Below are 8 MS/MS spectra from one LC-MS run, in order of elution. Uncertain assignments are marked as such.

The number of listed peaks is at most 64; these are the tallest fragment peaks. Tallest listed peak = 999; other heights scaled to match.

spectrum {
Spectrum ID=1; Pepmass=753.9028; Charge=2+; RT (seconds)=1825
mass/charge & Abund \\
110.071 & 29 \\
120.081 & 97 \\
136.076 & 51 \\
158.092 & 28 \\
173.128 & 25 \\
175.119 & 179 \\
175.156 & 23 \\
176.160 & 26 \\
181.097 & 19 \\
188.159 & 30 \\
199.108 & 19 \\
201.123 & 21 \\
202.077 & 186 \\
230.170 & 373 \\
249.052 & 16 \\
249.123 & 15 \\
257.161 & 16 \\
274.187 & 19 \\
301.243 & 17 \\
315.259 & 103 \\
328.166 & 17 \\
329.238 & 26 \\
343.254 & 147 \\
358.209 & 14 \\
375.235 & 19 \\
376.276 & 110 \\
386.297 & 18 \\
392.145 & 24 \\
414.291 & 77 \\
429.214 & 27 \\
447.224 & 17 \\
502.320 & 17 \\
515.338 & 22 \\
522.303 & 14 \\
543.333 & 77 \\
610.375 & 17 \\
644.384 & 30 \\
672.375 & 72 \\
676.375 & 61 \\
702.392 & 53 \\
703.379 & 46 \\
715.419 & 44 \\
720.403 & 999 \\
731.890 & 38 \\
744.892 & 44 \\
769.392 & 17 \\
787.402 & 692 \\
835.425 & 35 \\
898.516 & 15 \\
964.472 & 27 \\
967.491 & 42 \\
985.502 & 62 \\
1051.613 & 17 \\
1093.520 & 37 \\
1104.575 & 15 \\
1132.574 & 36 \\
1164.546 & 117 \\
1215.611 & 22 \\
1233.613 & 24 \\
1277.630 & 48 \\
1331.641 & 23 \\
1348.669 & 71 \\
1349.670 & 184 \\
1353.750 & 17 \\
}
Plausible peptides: {"(tmt)-LAEEDPTFTVR": "confident, 99%"}
Fragment ions: 175.12 y1; 274.19 y2; 375.24 y3; 522.30 y4; 720.40 y6; 835.43 y7; 964.47 y8; 1093.52 y9; 1164.55 y10; 343.25 b1; 414.29 b2; 543.33 b3; 672.38 b4; 787.40 b5; 985.50 b7; 1132.57 b8; 1233.61 b9; 158.09 y1-NH3; 257.16 y2-NH3; 358.21 y3-NH3; 702.39 y6-H2O; 703.38 y6-NH3; 769.39 b5-H2O; 967.49 b7-H2O; 1215.61 b9-H2O; 315.26 a1; 386.30 a2; 515.34 a3; 644.38 a4; 1104.58 a8; 744.89 prec-H2O²⁺; 173.13 TV-CO internal; 181.10 PT-H2O internal; 199.11 PT internal; 201.12 TV internal; 249.12 TF internal; 447.22 PTFT internal; 120.08 Imm-F; 230.17 intact tag

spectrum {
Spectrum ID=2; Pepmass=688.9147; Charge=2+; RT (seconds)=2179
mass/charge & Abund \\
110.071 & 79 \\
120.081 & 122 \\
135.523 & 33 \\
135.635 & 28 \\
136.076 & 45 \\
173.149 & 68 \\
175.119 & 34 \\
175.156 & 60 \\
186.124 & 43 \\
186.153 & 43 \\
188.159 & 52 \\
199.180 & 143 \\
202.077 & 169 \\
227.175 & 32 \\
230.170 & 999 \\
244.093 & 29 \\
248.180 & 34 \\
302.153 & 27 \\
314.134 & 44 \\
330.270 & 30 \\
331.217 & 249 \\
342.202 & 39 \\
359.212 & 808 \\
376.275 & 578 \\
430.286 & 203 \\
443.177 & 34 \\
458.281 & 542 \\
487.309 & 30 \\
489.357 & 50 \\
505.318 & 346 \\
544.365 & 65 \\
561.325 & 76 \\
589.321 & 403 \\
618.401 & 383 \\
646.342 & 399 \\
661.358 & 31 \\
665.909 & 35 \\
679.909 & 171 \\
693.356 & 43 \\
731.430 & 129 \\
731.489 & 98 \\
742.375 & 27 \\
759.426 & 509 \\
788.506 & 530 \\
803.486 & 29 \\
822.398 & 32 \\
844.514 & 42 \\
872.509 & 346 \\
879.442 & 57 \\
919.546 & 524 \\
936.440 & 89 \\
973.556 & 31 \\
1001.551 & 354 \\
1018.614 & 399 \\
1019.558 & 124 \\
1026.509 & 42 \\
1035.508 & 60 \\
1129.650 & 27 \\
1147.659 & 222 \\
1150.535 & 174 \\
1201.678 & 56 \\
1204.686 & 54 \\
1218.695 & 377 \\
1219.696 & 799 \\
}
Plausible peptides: {"(tmt)-EVMGLLEK(tmt)": "tentative, 50%", "(tmt)-EVMGILEK(tmt)": "tentative, 50%"}
Fragment ions (top candidate): 376.28 y1; 505.32 y2; 618.40 y3; 731.49 y4; 788.51 y5; 919.55 y6; 1018.61 y7; 359.21 b1; 458.28 b2; 589.32 b3; 646.34 b4; 759.43 b5; 872.51 b6; 1001.55 b7; 487.31 y2-H2O; 331.22 a1; 430.29 a2; 561.33 a3; 731.43 a5; 844.51 a6; 973.56 a7; 679.91 prec-H2O²⁺; 199.18 LL-CO internal; 227.18 LL internal; 302.15 MGL internal; 230.17 intact tag

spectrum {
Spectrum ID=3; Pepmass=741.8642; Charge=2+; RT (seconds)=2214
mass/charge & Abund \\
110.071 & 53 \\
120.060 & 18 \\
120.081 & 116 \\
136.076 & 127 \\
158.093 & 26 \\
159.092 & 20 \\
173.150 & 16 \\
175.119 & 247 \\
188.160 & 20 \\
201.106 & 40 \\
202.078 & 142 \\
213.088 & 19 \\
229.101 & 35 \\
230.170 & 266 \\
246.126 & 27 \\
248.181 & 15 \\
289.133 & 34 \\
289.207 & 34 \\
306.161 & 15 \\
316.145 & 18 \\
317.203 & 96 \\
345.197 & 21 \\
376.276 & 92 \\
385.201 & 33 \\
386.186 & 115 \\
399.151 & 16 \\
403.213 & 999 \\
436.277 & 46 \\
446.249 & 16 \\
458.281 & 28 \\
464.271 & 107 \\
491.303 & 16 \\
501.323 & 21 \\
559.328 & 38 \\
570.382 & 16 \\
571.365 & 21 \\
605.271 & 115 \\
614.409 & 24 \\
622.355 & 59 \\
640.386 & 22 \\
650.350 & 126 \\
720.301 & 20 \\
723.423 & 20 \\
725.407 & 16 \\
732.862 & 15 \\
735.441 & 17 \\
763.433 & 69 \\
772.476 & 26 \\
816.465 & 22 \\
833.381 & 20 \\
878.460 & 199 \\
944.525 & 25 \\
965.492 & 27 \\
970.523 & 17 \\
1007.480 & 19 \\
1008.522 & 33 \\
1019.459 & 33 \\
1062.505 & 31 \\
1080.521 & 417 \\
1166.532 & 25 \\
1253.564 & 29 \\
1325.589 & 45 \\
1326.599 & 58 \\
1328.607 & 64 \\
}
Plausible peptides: {"(tmt)-SFWLDSDPMR": "confident, 99%"}
Fragment ions: 175.12 y1; 306.16 y2; 403.21 y3; 605.27 y5; 720.30 y6; 833.38 y7; 1019.46 y8; 1166.53 y9; 317.20 b1; 464.27 b2; 650.35 b3; 763.43 b4; 878.46 b5; 965.49 b6; 1080.52 b7; 158.09 y1-NH3; 289.13 y2-NH3; 385.20 y3-H2O; 386.19 y3-NH3; 1062.51 b7-H2O; 289.21 a1; 436.28 a2; 622.36 a3; 735.44 a4; 732.86 prec-H2O²⁺; 201.11 PM-CO internal; 213.09 DP internal; 229.10 PM internal; 120.08 Imm-F; 159.09 Imm-W; 230.17 intact tag

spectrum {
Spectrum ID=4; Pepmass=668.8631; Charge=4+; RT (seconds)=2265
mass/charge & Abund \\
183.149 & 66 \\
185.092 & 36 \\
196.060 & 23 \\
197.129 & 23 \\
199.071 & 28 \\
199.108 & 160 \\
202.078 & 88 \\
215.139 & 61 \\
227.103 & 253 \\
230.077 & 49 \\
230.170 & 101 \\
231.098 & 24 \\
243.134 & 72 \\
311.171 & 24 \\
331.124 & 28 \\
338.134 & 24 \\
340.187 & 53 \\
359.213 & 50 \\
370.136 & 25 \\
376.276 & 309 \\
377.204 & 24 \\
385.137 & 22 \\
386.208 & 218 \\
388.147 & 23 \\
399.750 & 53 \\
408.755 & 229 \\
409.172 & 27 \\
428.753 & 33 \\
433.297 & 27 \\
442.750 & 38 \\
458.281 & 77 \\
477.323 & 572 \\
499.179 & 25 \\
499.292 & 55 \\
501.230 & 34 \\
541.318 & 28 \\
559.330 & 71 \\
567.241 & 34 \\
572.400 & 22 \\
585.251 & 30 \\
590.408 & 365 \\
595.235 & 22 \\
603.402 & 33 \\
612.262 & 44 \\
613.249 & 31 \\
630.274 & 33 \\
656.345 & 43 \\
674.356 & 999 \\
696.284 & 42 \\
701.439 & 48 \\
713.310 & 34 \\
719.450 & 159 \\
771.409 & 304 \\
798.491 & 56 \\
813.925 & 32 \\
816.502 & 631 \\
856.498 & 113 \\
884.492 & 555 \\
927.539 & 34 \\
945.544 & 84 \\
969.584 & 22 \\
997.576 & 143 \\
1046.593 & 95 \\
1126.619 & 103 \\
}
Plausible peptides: {"(tmt)-EVTDPILEGTDNLTEPELTK(tmt)": "confident, 99%"}
Fragment ions: 376.28 y1; 477.32 y2; 590.41 y3; 719.45 y4; 816.50 y5; 408.76 y5²⁺; 945.54 y6; 1046.59 y7; 359.21 b1; 458.28 b2; 559.33 b3; 674.36 b4; 771.41 b5; 884.49 b6; 997.58 b7; 1126.62 b8; 572.40 y3-H2O; 701.44 y4-H2O; 798.49 y5-H2O; 399.75 y5-H2O²⁺; 927.54 y6-H2O; 541.32 b3-H2O; 656.35 b4-H2O; 856.50 a6; 969.58 a7; 197.13 LT-H2O internal; 199.11 EP-CO internal; 215.14 LT internal; 227.10 EP internal; 230.08 DN internal; 231.10 TE internal; 243.13 LE internal; 331.12 TDN internal; 340.19 PEL internal; 388.15 GTDN internal; 230.17 intact tag

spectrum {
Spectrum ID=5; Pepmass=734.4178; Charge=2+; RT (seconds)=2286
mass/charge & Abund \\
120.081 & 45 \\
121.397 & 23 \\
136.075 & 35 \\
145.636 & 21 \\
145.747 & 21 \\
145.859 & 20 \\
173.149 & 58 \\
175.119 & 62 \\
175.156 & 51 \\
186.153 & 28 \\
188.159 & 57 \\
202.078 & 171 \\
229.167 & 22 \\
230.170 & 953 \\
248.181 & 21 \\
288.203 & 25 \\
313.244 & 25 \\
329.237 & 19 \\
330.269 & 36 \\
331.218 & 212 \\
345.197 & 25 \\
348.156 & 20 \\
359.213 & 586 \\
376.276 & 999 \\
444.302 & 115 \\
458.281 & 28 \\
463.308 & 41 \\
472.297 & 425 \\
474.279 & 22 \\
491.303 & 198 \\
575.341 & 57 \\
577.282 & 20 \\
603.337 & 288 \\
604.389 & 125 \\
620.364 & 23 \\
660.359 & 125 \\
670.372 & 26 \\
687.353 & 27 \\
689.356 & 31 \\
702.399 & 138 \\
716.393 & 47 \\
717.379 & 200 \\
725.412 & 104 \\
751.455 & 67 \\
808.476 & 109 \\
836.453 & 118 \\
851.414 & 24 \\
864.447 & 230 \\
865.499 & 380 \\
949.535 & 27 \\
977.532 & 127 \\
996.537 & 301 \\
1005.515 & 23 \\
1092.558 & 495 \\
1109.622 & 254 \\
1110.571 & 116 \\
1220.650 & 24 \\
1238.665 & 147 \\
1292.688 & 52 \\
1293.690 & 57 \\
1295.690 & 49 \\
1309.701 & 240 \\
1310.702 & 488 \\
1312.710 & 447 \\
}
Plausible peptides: {"(tmt)-ELMGGFLDK(tmt)": "confident, 99%"}
Fragment ions: 376.28 y1; 491.30 y2; 604.39 y3; 751.46 y4; 808.48 y5; 865.50 y6; 996.54 y7; 1109.62 y8; 359.21 b1; 472.30 b2; 603.34 b3; 660.36 b4; 717.38 b5; 864.45 b6; 977.53 b7; 1092.56 b8; 474.28 y2-NH3; 331.22 a1; 444.30 a2; 575.34 a3; 836.45 a6; 949.54 a7; 725.41 prec-H2O²⁺; 120.08 Imm-F; 230.17 intact tag

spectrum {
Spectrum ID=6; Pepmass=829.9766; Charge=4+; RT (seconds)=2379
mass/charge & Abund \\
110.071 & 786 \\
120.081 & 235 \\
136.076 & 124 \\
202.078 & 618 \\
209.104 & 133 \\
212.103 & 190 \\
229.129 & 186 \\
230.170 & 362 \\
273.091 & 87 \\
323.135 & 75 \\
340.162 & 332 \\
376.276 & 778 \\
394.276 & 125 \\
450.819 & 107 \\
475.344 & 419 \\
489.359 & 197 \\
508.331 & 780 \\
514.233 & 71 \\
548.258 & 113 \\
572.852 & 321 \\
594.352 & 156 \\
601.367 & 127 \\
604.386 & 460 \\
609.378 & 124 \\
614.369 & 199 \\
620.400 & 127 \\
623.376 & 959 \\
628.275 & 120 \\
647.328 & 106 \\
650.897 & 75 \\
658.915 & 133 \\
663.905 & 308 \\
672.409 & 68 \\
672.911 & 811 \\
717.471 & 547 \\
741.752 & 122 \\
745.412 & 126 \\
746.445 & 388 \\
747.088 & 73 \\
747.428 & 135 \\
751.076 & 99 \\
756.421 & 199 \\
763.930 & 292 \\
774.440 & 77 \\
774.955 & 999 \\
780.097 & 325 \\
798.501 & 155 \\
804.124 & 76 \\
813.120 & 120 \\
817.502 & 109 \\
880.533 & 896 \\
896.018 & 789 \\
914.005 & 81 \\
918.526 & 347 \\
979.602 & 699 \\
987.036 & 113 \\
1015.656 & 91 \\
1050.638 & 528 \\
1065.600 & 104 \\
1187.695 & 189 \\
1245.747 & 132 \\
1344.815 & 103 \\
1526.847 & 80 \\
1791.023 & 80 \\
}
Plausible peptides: {"(tmt)-K(tmt)VTLDETVFGIEPNQHAVYLEVK(tmt)": "confident, 99%"}
Fragment ions: 376.28 y1; 475.34 y2; 604.39 y3; 717.47 y4; 880.53 y5; 979.60 y6; 1050.64 y7; 1187.70 y8; 594.35 y8²⁺; 1526.85 y11; 763.93 y11²⁺; 987.04 y15²⁺; 394.28 b3²⁺; 450.82 b4²⁺; 1015.66 b5; 508.33 b5²⁺; 572.85 b6²⁺; 1245.75 b7; 623.38 b7²⁺; 1344.82 b8; 672.91 b8²⁺; 746.45 b9²⁺; 774.96 b10²⁺; 1791.02 b12; 896.02 b12²⁺; 1065.60 b15²⁺; 756.42 b16³⁺; 780.10 b17³⁺; 813.12 b18³⁺; 614.37 b7-H2O²⁺; 663.91 b8-H2O²⁺; 209.10 HA internal; 212.10 PN internal; 340.16 PNQ internal; 548.26 PNQHA internal; 647.33 PNQHAV internal; 110.07 Imm-H; 120.08 Imm-F; 136.08 Imm-Y; 230.17 intact tag

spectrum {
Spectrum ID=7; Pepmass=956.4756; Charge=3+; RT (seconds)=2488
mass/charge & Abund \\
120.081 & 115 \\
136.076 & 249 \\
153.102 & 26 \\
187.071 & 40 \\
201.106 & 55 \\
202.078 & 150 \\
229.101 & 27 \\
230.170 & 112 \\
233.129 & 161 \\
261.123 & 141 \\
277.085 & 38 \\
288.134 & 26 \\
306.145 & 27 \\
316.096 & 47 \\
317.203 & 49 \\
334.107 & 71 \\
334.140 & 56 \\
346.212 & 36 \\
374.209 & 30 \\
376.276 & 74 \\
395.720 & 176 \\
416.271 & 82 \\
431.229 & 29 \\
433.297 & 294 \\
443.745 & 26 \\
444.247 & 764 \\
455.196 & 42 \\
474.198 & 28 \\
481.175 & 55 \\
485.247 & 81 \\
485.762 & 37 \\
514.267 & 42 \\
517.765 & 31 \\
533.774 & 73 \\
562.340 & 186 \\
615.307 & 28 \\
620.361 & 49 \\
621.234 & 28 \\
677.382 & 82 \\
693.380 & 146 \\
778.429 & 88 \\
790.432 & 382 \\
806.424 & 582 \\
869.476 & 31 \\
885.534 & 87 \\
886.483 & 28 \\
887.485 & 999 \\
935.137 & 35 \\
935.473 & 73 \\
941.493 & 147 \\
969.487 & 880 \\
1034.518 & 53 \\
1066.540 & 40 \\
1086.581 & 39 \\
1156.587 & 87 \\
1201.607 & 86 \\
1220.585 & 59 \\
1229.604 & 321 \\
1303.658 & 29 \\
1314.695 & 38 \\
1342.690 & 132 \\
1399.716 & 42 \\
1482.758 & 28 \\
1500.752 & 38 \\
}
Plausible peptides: {"(tmt)-SVFGGEYPYIGTFGEM(ox)PPMEGK(tmt)": "confident, 99%"}
Fragment ions: 376.28 y1; 433.30 y2; 562.34 y3; 693.38 y4; 790.43 y5; 395.72 y5²⁺; 887.49 y6; 444.25 y6²⁺; 1034.52 y7; 517.77 y7²⁺; 1220.59 y9; 317.20 b1; 416.27 b2; 620.36 b4; 677.38 b5; 806.42 b6; 969.49 b7; 1066.54 b8; 1229.60 b9; 1342.69 b10; 1399.72 b11; 1500.75 b12; 869.48 y6-H2O; 485.76 y7-CH4SO²⁺; 1156.59 y9-CH4SO; 1303.66 y10-CH4SO; 1482.76 b12-H2O; 778.43 a6; 941.49 a7; 1201.61 a9; 1314.70 a10; 935.14 prec-CH4SO³⁺; 187.07 GE internal; 201.11 PM-CO internal; 229.10 PM internal; 233.13 YP-CO internal; 261.12 YP internal; 277.09 EM(ox) internal; 288.13 GTF-H2O internal; 306.15 GTF internal; 316.10 GEM(ox)-H2O internal; 334.11 GEM(ox) internal; 334.14 FGE internal; 374.21 PYI internal; 431.23 PYIG internal; 455.20 PPME internal; 481.18 FGEM(ox) internal; 120.08 Imm-F; 136.08 Imm-Y; 230.17 intact tag; 935.47 prec-CH4SO³⁺ M+1

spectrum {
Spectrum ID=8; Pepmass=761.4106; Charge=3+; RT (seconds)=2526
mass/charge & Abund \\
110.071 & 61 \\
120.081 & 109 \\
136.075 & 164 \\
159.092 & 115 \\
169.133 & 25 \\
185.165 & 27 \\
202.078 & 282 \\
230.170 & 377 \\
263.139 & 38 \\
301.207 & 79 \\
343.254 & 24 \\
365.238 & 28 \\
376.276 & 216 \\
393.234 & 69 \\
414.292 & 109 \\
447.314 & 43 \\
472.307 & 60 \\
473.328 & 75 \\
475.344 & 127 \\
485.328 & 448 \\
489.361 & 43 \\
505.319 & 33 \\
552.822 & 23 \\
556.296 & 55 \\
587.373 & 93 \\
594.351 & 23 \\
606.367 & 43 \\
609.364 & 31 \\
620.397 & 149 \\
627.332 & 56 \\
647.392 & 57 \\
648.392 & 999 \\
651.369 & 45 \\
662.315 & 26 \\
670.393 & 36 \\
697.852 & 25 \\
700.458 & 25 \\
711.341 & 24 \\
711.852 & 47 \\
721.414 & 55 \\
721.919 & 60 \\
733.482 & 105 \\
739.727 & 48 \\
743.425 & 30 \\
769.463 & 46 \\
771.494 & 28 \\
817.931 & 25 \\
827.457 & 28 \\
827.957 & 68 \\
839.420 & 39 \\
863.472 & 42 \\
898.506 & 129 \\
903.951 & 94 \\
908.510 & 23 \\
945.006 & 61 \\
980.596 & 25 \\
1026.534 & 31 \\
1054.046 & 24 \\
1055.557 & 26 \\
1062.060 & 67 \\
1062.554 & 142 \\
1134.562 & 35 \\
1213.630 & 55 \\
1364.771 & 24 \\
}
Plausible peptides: {"(tmt)-LPTEVEWEYAALGM(ox)AK(tmt)": "confident, 99%"}
Fragment ions: 376.28 y1; 447.31 y2; 594.35 y3; 651.37 y4; 343.25 b1; 670.39 b4; 769.46 b5; 898.51 b6; 1213.63 b8; 587.37 y4-CH4SO; 700.46 y5-CH4SO; 771.49 y6-CH4SO; 136.08 Imm-Y; 159.09 Imm-W; 230.17 intact tag

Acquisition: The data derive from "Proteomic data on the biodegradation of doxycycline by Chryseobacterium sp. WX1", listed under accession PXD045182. Sampled organism(s): Chryseobacterium sp. P567. A doxycycline-degrading bacterium, Chryseobacterium sp. WX1, was studied to understand the molecular basis of doxycycline degradation. Cells were grown in triplicate in degradation medium with or without doxycycline (50 mg/L) for 24 h, and proteomes were compared by TMT-labelled quantitative proteomics, with the pooled TMT sample fractionated into 14 runs. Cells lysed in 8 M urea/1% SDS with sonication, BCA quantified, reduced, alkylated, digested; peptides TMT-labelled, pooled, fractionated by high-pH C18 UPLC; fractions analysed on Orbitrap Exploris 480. Experimental condition: strain: WX1; material: cells; time: 24 h; medium: doxycycline degradation medium. Proteins were cut into peptides with trypsin. Mass spectrometer Orbitrap Exploris 480, fragmentation HCD.